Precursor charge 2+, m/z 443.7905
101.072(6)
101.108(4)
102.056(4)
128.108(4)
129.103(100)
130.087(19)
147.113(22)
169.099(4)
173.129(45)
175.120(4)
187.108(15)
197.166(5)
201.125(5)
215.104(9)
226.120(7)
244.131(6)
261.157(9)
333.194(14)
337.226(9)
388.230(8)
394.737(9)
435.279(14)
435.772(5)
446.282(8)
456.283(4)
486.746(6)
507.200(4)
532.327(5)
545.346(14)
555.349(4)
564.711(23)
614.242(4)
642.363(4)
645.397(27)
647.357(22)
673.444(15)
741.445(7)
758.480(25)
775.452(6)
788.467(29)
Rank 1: KLGLTLNK
Conf.: 98%
Modifications: none | Chemical formula: C40H75N11O11 | Calculated mass: 885.5648 Da | Explained intensity: 44% | Backbone bonds with an ion: 4 of 7 | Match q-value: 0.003 | Protein: Heterodisulfide reductase subunit A (SAMN02745219_00967, A0A1M6DM15) | Residues whose order the peaks leave open: G3-L6
Matched peaks: 101.108 = a1, 129.103 = y1-H2O, 130.087 = y1-NH3, 147.113 = y1, 244.131 = y2-NH3, 261.157 = y2, 435.279 = parent-NH3^2, 645.397 = y6, 741.445 = y7-NH3, 758.480 = y7

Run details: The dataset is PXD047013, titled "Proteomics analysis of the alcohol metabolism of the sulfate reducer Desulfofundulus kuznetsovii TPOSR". The sample was prepared from Desulfofundulus sp. TPOSR. Sample details: strain: TPOSR (DSM 110707); genome: GCF_011393055.1; material: cells; treatment: lactate (20 mM) as electron donor; time: mid-exponential phase. Proteins were subjected to digestion with trypsin. MS/MS on Orbitrap Exploris 480, fragmentation by HCD.